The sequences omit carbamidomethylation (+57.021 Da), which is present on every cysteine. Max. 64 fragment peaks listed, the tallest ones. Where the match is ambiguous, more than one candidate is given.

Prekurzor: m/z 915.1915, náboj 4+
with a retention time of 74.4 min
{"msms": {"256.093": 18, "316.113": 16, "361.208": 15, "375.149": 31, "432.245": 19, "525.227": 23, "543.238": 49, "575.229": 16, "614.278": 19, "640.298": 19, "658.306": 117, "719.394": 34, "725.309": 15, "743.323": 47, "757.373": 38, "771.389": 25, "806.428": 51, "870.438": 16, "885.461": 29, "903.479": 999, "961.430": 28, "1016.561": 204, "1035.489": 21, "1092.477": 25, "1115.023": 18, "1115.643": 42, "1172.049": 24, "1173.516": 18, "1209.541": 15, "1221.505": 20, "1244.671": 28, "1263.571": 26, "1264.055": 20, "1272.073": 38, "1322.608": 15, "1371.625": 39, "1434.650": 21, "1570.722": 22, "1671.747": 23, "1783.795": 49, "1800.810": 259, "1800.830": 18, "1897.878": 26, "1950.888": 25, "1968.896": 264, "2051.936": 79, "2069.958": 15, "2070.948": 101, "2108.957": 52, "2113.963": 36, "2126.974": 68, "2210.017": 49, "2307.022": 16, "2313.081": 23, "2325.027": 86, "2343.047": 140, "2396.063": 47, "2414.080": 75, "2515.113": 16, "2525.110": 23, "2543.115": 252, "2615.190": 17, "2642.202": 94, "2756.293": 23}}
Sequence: DDAKPSEFAMEIVHTEPATGTDAEVIPSSSLADVK
Chance of being right: 99%
Formula: C157H249N39O59S
Calculated mass: 3656.7404 Da
Intensity explained: 83%
Bonds covered: 21 of 34
Species: Sordaria macrospora
Order not fixed by the main ion series: D1-S6, F8-A9, I12-H14, T21-D22, S29-L31, D33-K35
Identified fragments: 361.208 y3, 432.245 y4, 719.394 y7, 806.428 y8, 903.479 y9, 1016.561 y10, 1115.643 y11, 1244.671 y12, 614.278 b6, 743.323 b7, 961.430 b9, 1092.477 b10, 1221.505 b11, 1570.722 b14, 1671.747 b15, 1800.810 b16, 1897.878 b17, 1968.896 b18, 2069.958 b19, 1035.489 b19²⁺, 2126.974 b20, 2343.047 b22, 2414.080 b23, 2543.115 b24, 1272.073 b24²⁺, 2642.202 b25, 885.461 y9-H2O, 725.309 b7-H2O, 1783.795 b16-NH3, 1950.888 b18-H2O, 2051.936 b19-H2O, 2108.957 b20-H2O, 2210.017 b21-H2O, 2325.027 b22-H2O, 2396.063 b23-H2O, 2525.110 b24-H2O, 1263.571 b24-NH3²⁺, 316.113 int(DAE), 375.149 int(TGTD), 543.238 int(PATGTD)

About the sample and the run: Sample origin: Sordaria macrospora. Recorded for this sample: strain: R19027 (wild type); genotype: wild type; genome: PRJNA391581; material: mycelium; time: 7 days; medium: BMM liquid medium; method: trypsin digestion, pH 8. The protease here was trypsin.